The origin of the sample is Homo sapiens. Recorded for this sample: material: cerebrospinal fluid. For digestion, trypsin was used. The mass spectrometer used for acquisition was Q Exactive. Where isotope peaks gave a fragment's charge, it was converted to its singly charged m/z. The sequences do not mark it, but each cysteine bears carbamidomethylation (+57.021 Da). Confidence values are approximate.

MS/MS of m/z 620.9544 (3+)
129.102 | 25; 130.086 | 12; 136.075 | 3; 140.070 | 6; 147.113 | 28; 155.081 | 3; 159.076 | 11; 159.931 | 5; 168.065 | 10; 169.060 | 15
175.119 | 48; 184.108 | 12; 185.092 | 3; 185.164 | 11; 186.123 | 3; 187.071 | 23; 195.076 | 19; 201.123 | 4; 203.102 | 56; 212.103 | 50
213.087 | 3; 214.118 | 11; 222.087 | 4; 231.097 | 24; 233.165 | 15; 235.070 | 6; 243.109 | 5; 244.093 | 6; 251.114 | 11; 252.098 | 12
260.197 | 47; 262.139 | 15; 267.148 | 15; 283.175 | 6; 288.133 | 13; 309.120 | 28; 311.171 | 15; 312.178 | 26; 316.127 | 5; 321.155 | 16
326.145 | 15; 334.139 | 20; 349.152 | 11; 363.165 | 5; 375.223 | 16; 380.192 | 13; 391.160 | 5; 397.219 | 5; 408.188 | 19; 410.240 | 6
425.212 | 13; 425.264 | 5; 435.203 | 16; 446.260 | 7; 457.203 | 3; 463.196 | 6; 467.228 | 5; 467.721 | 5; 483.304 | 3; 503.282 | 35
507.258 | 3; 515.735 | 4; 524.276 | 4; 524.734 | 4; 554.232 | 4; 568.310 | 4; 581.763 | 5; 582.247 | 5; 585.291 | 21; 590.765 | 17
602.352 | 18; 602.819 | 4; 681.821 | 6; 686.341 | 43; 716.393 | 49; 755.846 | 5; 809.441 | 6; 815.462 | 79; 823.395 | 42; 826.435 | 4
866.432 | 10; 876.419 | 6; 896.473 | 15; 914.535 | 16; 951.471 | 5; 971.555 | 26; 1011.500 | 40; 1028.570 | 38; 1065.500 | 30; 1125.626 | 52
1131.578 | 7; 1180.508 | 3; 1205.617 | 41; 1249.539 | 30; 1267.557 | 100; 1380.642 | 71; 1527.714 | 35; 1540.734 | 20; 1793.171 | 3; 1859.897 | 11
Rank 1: EGFFLSDNQHTCIHR
ID confidence: confident, 99%
Modifications: only the fixed ones
Molecular formula: C80H117N25O25S
Theoretical neutral mass: 1859.8373 Da
Explained intensity: 34%
Protein match: Signal peptide, CUB and EGF-like domain-containing protein 2 (SCUBE2, Q9NQ36)
Precursor neutral mass: 1859.841 Da
Residues the ladder does not order: E1-G2, N8-Q9
Ions assigned: a2 at 159.076, b2-H2O at 169.060, y1 at 175.119, b2 at 187.071, y2 at 312.178, b3-H2O at 316.127, b3 at 334.139, y3 at 425.264, b4-H2O at 463.196, y7-H2O(2+) at 467.228, y7-NH3(2+) at 467.721, y8-NH3(2+) at 524.734, y9-H2O(2+) at 581.763, y9-NH3(2+) at 582.247, y4 at 585.291, y9(2+) at 590.765, y11-H2O(2+) at 681.821, y5 at 686.341, y12-NH3(2+) at 755.846, y6 at 823.395, y8 at 1065.500, y10-H2O at 1249.539, y10 at 1267.557, y11 at 1380.642, y12 at 1527.714